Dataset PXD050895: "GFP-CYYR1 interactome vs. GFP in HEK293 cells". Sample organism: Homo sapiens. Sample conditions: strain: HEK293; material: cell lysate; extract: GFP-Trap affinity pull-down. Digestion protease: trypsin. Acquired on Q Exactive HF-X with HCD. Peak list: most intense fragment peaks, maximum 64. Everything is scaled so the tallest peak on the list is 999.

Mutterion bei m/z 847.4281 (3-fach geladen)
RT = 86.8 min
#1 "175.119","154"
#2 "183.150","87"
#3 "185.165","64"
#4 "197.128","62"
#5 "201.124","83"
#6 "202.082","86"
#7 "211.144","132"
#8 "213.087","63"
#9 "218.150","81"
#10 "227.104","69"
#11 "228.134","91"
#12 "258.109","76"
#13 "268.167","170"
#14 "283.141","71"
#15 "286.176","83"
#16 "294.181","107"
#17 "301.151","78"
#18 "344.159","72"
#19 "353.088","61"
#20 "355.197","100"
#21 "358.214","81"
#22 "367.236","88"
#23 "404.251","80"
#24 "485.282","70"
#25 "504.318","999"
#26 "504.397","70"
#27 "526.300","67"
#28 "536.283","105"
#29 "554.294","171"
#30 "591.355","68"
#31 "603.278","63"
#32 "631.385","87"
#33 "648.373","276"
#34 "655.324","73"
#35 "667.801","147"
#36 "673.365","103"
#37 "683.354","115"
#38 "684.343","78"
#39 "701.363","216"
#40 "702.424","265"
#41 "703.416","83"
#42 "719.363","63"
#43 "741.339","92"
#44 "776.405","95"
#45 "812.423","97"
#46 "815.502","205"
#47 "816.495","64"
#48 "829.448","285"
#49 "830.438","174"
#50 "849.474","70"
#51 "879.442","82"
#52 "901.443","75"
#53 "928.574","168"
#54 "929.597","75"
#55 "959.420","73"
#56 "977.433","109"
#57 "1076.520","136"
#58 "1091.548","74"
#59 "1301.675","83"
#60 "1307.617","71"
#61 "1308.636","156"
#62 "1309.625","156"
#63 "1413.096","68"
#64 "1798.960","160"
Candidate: ELRETNSM(ox)VEEFMLLANISVAK
Conf.: 99%
Not ruled out: none in contention
Modifications: oxidation on M8; Theoretical neutral mass: 2539.2662 Da; Precursor error: -1.5 ppm; Intensity explained: 22%; Bonds covered: 11 of 21; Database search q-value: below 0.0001; Taxon: Homo sapiens; Observed mass: 2539.262 Da
What each peak is: 201.12 [y2-NH3], 218.15 [y2], 358.21 [int MLL], 404.25 [y4], 603.28 [b10++], 631.39 [y6], 667.80 [b11++], 702.42 [y7], 741.34 [b12++], 815.50 [y8], 928.57 [y9], 959.42 [b8-H2O], 977.43 [b8], 1076.52 [b9]